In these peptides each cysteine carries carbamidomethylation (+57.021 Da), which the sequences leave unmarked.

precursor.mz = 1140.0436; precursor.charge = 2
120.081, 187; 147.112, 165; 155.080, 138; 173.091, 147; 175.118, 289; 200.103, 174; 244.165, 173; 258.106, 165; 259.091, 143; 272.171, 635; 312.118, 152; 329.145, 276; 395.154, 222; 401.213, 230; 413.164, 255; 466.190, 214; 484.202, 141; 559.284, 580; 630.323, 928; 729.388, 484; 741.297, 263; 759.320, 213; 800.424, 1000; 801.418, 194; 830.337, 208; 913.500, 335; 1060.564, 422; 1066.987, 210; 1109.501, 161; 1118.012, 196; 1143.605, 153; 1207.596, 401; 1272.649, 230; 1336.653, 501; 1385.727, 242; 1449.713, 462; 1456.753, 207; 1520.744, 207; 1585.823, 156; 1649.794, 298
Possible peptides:
1) EEATAQEALEM[Oxidation]FIAVAGTEPR (confidence 99%)
Mods: oxidation on M11; Precursor error: -2.7 ppm; Backbone bonds with an ion: 14 of 20; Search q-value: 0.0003; Protein's organism: Marchantia polymorpha; Neutral mass: 2278.073 Da; Order not fixed by the main ion series: A3-E7, G17-T18
What each peak is: 175.118 [y1]; 272.171 [y2]; 401.213 [y3]; 559.284 [y5]; 630.323 [y6]; 729.388 [y7]; 800.424 [y8]; 913.500 [y9]; 1060.564 [y10]; 1207.596 [y11]; 1336.653 [y12]; 1449.713 [y13]; 259.091 [b2]; 759.320 [b7]; 830.337 [b8]; 1649.794 [b15]; 1272.649 [y12-64]; 1585.823 [y15-64]; 312.118 [b3-18]; 413.164 [b4-18]; 484.202 [b5-18]; 741.297 [b7-18]; 155.080 [AT-18 internal]; 173.091 [AT internal]; 200.103 [AQ internal]; 258.106 [QE internal]; 329.145 [AQE internal]; 120.081 [imm F]

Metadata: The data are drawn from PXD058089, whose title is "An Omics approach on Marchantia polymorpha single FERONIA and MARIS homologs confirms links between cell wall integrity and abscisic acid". Organism: Marchantia polymorpha. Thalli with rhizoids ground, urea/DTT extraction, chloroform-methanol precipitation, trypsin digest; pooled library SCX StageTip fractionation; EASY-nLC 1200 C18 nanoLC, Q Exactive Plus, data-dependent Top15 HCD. Recorded for this sample: run type: fraction series; material: thallus with rhizoids; pooled conditions: Tak-1, Tak-2, Mpfer-1, Mpmri-1; extract: strong cation exchange fractionation; fraction: SCX fraction 5. Digestion was done with trypsin. Spectra were recorded on Q Exactive Plus using HCD fragmentation.